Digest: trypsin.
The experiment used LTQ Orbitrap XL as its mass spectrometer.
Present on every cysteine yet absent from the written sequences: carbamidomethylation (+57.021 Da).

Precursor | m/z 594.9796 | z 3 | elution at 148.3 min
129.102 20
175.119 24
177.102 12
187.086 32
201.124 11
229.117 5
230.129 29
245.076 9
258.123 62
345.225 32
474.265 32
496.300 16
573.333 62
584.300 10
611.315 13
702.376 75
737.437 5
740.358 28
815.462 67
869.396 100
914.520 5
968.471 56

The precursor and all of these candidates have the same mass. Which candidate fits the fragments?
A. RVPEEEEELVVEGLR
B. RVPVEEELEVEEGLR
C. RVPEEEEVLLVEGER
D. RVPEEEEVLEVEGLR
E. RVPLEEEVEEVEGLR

D, namely RVPEEEEVLEVEGLR.

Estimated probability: 0.99
Ions assigned: y1 at 175.12, y3 at 345.23, y4 at 474.27, y5 at 573.33, y6 at 702.38, y7 at 815.46, y8 at 914.52, b5 at 611.32, b6 at 740.36, b7 at 869.40, b8 at 968.47, internal EV-CO at 201.12, internal EV at 229.12